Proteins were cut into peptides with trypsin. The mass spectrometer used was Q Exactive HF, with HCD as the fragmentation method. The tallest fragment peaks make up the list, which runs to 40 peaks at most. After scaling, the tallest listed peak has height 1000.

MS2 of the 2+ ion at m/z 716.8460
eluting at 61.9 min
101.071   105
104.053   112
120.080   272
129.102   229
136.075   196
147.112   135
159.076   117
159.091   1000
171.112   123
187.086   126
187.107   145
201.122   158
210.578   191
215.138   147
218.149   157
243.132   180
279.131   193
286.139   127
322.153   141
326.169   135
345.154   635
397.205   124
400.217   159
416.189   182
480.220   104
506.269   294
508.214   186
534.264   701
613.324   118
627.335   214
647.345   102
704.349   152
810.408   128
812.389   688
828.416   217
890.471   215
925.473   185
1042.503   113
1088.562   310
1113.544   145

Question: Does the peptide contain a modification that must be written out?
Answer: No, none to report.

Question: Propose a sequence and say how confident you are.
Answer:
* TGWYLPEVAHPY 0.99

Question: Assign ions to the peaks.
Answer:
| m/z | ion |
|---|---|
| 136.075 | immonium Y |
| 159.076 | b2 |
| 159.091 | immonium W |
| 171.112 | int VA |
| 279.131 | y2 |
| 326.169 | int PEV |
| 345.154 | b3 |
| 397.205 | int PEVA |
| 416.189 | y3 |
| 480.220 | a4 |
| 508.214 | b4 |
| 534.264 | int PEVAH |
| 812.389 | y7 |
| 925.473 | y8 |